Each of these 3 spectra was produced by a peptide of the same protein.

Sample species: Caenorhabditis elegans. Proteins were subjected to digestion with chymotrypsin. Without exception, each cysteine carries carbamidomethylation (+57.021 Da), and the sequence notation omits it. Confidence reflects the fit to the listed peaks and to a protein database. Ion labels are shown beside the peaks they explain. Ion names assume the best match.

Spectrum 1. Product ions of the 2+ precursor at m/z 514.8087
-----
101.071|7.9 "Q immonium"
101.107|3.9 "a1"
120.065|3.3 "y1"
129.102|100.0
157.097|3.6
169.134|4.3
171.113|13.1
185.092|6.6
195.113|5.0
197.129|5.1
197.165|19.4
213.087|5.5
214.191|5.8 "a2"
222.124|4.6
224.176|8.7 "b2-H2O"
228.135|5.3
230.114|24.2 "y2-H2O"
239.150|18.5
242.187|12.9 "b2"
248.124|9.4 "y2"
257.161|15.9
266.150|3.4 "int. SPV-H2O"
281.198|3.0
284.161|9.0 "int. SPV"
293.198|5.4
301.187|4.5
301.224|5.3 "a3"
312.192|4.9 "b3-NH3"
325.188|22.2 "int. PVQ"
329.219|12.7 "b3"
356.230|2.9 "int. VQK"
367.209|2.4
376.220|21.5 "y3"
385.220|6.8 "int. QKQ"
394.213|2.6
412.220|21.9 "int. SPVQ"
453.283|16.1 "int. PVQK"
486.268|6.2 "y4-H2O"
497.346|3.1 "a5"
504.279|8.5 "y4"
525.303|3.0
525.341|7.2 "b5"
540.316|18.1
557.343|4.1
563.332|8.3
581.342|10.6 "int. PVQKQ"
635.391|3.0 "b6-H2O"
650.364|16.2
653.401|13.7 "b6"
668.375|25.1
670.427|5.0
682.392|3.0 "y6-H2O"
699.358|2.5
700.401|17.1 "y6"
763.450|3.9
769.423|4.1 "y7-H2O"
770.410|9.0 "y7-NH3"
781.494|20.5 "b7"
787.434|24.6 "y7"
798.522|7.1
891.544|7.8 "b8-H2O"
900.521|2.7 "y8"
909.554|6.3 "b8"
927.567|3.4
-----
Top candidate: KISPVQKQT - near certain, 99%

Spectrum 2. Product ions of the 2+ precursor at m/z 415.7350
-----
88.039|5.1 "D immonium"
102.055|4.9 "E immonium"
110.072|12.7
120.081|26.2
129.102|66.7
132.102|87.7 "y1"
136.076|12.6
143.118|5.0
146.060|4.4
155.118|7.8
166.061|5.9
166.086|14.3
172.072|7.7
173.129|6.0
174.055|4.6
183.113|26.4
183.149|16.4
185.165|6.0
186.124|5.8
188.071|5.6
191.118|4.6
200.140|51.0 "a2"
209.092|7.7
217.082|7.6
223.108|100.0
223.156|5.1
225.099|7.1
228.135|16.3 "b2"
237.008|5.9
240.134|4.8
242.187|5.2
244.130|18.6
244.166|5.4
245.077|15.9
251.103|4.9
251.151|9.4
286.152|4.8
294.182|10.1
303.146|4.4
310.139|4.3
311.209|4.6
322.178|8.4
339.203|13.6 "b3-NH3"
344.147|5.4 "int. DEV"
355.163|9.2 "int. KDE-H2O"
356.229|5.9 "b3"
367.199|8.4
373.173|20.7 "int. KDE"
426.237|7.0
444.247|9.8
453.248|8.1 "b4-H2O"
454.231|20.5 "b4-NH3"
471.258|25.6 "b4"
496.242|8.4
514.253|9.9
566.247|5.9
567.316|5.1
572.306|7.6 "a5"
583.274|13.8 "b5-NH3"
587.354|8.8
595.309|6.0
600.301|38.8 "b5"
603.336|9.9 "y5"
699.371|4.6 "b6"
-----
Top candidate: NLKDEVL - near certain, 98%

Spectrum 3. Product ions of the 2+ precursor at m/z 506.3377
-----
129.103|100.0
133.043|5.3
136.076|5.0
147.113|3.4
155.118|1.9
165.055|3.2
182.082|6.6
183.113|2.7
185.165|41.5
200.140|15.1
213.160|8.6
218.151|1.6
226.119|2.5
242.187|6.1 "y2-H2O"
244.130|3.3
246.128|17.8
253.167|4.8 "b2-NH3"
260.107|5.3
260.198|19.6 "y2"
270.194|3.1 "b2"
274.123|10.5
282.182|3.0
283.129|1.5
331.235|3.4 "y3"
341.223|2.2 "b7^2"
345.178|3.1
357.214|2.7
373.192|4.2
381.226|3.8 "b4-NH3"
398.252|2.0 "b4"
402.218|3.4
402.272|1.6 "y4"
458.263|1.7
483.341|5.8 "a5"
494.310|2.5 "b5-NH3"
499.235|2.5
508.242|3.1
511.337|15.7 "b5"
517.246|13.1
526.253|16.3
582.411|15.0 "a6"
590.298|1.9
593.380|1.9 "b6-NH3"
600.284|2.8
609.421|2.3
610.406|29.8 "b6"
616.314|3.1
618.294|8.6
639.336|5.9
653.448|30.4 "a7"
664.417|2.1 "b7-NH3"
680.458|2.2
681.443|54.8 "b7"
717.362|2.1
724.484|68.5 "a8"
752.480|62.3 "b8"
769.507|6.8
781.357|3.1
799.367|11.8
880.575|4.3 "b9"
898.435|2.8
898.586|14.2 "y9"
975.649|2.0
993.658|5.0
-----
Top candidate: IRGAIVAAKL - near certain, 99%

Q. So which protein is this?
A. Small ribosomal subunit protein uS5 (rps-2, P51403).

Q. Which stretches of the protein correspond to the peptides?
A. NLKDEVL (97-103), KISPVQKQT (104-112), IRGAIVAAKL (147-156).

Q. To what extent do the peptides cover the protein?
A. 10% of the protein: 26 of 272 residues.